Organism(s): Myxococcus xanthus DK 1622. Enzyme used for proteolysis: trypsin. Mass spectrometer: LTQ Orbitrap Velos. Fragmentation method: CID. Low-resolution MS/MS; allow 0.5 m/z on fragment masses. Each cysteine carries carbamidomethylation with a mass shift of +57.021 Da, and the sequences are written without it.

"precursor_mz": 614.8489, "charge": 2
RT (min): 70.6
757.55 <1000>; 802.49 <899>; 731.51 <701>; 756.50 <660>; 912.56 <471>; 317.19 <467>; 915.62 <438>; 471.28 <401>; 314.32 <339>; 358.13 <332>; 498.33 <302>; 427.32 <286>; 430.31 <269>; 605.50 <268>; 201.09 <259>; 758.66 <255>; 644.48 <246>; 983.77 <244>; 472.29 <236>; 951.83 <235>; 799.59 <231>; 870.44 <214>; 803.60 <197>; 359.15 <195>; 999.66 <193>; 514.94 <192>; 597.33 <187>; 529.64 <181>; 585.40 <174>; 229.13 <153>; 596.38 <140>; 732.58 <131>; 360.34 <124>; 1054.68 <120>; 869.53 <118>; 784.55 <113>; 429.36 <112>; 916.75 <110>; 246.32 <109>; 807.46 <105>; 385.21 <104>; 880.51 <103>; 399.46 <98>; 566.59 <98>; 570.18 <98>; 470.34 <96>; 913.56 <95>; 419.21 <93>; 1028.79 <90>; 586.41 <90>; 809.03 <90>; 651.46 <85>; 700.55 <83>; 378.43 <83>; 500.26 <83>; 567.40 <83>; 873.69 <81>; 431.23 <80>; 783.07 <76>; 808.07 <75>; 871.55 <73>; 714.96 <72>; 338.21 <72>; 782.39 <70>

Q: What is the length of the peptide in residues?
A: Length: 12 residues.

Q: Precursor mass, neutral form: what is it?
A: In daltons, 1227.683, from (m/z − 1.00728) × 2.

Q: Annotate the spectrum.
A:
| m/z | ion |
|---|---|
| 246.32 | y2 +AR |
| 317.19 | y3 +A |
| 430.31 | y4 +L |
| 644.48 | y6 +DV |
| 731.51 | y7 +S |
| 802.49 | y8 +A |
| 915.62 | y9 +L |
| 1028.79 | y10 +I |
| 514.94 | y10^2+ |
| 201.09 | b2 +AE |
| 314.32 | b3 +I |
| 427.32 | b4 +L |
| 498.33 | b5 +A |
| 585.40 | b6 +S |
| 700.55 | b7 +D |
| 799.59 | b8 +V |
| 912.56 | b9 +L |
| 1054.68 | b11 +AA |
| 782.39 | b8-17 |
| 470.34 | a5 |
| 431.23 | y4 13C |
| 586.41 | b6 13C |
| 732.58 | y7 13C |
| 803.60 | y8 13C |
| 913.56 | b9 13C |
| 916.75 | y9 13C |

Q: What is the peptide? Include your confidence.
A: AEILASDVLAAR - confident, 99%

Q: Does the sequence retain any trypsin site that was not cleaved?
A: No missed sites.

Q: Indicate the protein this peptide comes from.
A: Uncharacterized protein (MXAN_6751, Q1CXK5), residues 202 to 213.

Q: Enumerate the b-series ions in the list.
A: b2, b3, b4, b5, b6, b7, b8, b9 and b11.